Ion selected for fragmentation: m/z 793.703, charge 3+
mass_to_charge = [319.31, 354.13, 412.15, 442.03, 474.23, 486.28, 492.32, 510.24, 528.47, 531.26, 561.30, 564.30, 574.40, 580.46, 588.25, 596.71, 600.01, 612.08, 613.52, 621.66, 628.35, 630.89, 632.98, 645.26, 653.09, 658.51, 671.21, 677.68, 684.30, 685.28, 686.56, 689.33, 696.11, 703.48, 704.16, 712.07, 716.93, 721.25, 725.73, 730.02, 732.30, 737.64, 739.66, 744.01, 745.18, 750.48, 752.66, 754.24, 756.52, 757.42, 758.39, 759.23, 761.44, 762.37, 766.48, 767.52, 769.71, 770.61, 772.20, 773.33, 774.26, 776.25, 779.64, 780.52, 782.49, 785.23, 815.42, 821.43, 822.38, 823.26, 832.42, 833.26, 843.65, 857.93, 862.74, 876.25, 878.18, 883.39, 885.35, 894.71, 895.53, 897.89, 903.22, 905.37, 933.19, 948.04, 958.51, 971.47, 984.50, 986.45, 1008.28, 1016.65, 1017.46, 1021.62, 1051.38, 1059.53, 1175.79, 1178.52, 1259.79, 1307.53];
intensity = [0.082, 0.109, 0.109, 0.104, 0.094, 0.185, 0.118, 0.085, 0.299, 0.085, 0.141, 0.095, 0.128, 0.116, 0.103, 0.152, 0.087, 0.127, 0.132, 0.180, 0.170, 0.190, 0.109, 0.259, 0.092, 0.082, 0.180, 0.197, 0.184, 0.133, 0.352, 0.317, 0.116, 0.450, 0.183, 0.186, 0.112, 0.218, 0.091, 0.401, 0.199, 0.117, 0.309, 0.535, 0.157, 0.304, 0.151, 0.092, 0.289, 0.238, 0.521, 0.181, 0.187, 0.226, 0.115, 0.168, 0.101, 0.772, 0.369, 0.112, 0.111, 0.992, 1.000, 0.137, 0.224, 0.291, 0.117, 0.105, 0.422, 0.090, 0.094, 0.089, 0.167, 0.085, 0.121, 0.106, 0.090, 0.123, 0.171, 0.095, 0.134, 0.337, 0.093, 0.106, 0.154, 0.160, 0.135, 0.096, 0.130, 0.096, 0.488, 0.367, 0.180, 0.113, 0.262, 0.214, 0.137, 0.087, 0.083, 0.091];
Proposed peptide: KVDNALQSGNSQESVTEQDSKD (99%)
Modifications: none; Molecular formula: C94H155N29O43; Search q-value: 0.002; Termini: one end was not made by the enzyme; Residues whose order the peaks leave open: K1-S8, G9-E13, D19-S20, K21-D22
Ion assignments: 510.24 (b5-H2O), 686.56 (b13++), 721.25 (y6), 730.02 (b14++), 762.37 (y14++), 770.61 (b15-H2O++), 779.64 (b15++), 822.38 (y7), 823.26 (y7 isotope), 894.71 (b17++), 958.51 (b18++), 1008.28 (y9), 1059.53 (b20++)

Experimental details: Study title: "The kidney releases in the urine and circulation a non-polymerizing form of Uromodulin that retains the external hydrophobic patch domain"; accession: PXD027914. Species of origin: Homo sapiens. The sample: method: Orbitrap Fusion Lumos, chymotrypsin digest, CID. The digest was prepared with chymotrypsin. For these spectra the fragmentation method was CID. Fragments were measured at unit resolution, so match them within 0.5 m/z.